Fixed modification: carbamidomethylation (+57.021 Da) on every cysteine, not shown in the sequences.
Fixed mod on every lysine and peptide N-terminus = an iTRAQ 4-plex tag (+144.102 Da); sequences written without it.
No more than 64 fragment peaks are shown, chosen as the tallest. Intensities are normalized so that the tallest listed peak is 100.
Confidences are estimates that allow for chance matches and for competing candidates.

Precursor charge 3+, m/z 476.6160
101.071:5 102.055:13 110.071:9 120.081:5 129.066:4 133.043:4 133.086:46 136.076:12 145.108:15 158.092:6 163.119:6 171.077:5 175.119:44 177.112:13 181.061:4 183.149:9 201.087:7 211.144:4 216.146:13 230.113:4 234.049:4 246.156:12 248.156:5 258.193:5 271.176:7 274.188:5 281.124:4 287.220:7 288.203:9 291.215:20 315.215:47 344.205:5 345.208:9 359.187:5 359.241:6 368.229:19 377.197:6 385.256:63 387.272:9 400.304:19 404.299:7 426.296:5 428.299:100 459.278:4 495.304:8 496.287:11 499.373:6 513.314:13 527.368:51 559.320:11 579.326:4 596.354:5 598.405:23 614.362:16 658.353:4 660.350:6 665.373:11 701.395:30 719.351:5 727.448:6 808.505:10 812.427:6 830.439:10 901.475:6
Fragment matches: [(175.119, "y1"), (288.203, "y2"), (385.256, "y3"), (513.314, "y4"), (614.362, "y5"), (701.395, "y6"), (830.439, "y7"), (901.475, "y8"), (216.146, "b1"), (315.215, "b2"), (428.299, "b3"), (527.368, "b4"), (598.405, "b5"), (727.448, "b6"), (158.092, "y1-NH3"), (271.176, "y2-NH3"), (368.229, "y3-NH3"), (495.304, "y4-H2O"), (496.287, "y4-NH3"), (596.354, "y5-H2O"), (812.427, "y7-H2O"), (287.220, "a2"), (400.304, "a3"), (499.373, "a4"), (183.149, "PI-CO internal"), (201.087, "AE internal"), (211.144, "PI internal"), (230.113, "TQ internal"), (101.071, "Imm-Q"), (102.055, "Imm-E"), (145.108, "whole tag")]
Candidate: AVLVAESTQPIR (near certain)
Modifications: only the fixed ones | Elemental formula: C60[13C]3H110N17[15N]O19 | Calculated monoisotopic mass: 1426.8266 Da | Precursor mass error: -0.3 ppm | Share of listed intensity explained: 68% | Bond coverage: 11 of 11 | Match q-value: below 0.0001 | From protein: Nuclear pore membrane glycoprotein 210-like (Nup210l, Q9D2F7)

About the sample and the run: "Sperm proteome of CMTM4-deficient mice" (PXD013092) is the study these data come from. In terms of species, the sample is from Mus musculus. Sample details: material: sperm; itraq mix: Cmtm4 knockout and wild type. enzyme=trypsin. Instrument used: Q Exactive.